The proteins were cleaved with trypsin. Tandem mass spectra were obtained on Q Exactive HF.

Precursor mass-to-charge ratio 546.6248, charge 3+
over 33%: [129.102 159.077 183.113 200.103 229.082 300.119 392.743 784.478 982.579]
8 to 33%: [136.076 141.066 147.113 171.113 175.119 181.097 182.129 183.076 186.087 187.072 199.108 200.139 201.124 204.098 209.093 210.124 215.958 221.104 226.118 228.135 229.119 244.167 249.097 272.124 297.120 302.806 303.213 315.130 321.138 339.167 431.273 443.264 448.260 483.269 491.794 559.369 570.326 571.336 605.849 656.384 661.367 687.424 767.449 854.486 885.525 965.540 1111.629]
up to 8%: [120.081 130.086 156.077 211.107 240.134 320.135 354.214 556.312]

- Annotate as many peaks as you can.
  982.58: y8, 784.48: y6, 229.08: b2, 392.74: y6^2, 300.12: b3, 129.10: y1-H2O, 159.08: internal DA-CO, 200.10: internal AQ, 200.14: internal QV-CO, 187.07: internal DA, 199.11: internal PT, 171.11: internal PT-CO, 272.12: a3, 491.79: y8^2, 201.12: internal VE-CO, 315.13: internal DAQ, 559.37: y4, 431.27: y3, 226.12: internal PQ, 1111.63: y9, 229.12: internal VE, 885.53: y7, 687.42: y5, 147.11: y1, 965.54: y8-NH3, 661.37: y11-NH3^2, 228.14: internal QV, 443.26: y7^2, 303.21: y2, 767.45: y6-NH3, 605.85: y10^2, 181.10: internal PT-H2O, 130.09: y1-NH3, 211.11: internal VE-H2O, 354.21: internal PQK, 556.31: y9^2

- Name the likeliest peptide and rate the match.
  1. [+42.0106]-ADAQVEPTPQKQRK [almost certain, 99%]

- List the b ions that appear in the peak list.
  b2 and b3.

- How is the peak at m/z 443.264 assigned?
  You are looking at y7^2 at m/z 443.264, which corresponds to the last 7 residues (TPQKQRK), charge 2+.

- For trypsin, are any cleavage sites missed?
  The number of missed sites is 2: after K11 and R13.